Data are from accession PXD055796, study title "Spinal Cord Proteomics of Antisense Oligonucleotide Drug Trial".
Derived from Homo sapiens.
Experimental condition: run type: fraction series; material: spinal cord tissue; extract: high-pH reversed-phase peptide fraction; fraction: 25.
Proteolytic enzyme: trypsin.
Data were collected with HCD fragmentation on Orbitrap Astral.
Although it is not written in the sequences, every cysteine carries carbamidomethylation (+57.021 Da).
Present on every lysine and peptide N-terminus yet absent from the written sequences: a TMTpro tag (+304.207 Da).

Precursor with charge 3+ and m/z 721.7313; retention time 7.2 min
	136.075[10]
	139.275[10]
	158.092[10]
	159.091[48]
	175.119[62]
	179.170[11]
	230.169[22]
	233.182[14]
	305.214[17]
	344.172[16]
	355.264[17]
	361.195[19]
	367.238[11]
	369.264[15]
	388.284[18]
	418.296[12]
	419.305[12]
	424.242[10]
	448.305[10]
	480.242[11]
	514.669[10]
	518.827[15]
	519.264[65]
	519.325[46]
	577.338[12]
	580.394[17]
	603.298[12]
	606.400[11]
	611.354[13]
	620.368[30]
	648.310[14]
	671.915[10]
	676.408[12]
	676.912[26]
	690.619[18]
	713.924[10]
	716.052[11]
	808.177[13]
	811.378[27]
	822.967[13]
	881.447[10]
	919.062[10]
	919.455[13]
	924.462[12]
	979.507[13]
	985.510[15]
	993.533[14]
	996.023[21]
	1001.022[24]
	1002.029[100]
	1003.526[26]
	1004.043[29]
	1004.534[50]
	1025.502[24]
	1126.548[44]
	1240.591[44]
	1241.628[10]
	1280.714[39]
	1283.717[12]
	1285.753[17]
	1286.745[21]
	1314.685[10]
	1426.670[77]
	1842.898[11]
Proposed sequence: KWNTTLYEGTWR
Probability: 99%
Calculated monoisotopic mass: 2162.1770 Da; Intensity explained: 46%; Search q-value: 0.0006; Protein match: Calpain-1 catalytic subunit (CAPN1, P07384); Neutral mass: 2162.172 Da
Peak labels: 136.075 imm Y | 158.092 y1-NH3 | 159.091 imm W | 175.119 y1 | 305.214 cleaved tag | 344.172 y2-NH3 | 361.195 y2 | 369.264 b1++ | 519.264 y4 | 519.325 b3++ | 611.354 b5-H2O++ | 620.368 b5++ | 648.310 y5 | 676.912 b6++ | 716.052 precursor-NH3+++ | 811.378 y6 | 822.967 b8++ | 924.462 y7 | 1025.502 y8 | 1126.548 y9 | 1240.591 y10 | 1426.670 y11